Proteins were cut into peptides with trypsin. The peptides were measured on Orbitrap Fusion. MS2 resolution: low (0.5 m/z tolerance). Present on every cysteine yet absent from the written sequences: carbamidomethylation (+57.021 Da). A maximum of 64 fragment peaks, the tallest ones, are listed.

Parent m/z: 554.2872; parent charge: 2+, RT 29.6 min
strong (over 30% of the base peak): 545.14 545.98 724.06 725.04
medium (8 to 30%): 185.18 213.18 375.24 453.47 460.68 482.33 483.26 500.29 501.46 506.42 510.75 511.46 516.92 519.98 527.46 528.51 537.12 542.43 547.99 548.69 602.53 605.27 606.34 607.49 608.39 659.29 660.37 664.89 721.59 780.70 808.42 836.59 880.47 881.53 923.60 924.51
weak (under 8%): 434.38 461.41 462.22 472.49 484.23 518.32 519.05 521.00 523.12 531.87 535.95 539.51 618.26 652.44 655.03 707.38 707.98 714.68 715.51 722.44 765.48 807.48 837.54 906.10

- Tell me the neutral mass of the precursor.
  The calculation (m/z − 1.00728) × 2 returns 1106.560 Da.

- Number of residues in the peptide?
  Peptide length = 10 residues.

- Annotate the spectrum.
  y4 at 461.41; y5 +F at 608.39; y6 +L at 721.59; y7 +D at 836.59; y8 +S at 923.60; b2 +SP at 185.18; b5 +SDL at 500.29; b5-18 at 482.33; prec-18^2 at 545.14; y6 13C at 722.44; y7 13C at 837.54; y8 13C at 924.51

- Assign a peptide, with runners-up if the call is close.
  SPSDLFNSIK (0.99)

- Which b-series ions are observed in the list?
  b2 and b5.

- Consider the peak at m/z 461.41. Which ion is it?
  Assignment for m/z 461.41: y4, i.e. the last 4 residues (NSIK), charge 1+.